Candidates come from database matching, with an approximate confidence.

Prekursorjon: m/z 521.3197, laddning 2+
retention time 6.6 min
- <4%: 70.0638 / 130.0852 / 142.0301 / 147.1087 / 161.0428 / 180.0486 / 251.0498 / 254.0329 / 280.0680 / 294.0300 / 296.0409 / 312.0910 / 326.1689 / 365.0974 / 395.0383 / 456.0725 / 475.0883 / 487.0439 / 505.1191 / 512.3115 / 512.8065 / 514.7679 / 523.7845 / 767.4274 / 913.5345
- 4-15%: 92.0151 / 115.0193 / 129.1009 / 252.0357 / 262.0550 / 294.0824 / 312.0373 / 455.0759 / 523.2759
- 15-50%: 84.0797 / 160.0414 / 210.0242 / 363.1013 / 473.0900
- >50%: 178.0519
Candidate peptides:
* KPLDEALKK [0.40]
* KPLNKEGKK [0.10]
The evidence is split between these peptides.
Marked peaks for the leading candidate:
* 913.53 = y8
* 767.43 = b7
* 129.10 = y1-H2O
* 130.09 = y1-NH3
* 512.31 = parent-H2O²⁺
* 512.81 = parent-NH3²⁺
* 70.06 = immonium P
* 84.08 = immonium K-NH3

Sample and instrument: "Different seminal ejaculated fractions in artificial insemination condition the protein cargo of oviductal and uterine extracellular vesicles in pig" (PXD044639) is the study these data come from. Sampled organism(s): Sus scrofa domesticus. Experimental condition: strain: Large White x Landrace crossbred sows; time: day 6 after onset of estrus or insemination; method: Agilent 6550 Q-TOF, reversed-phase C18, positive ESI, auto MS/MS. The proteins underwent trypsin digestion. Fragmentation mode: CID.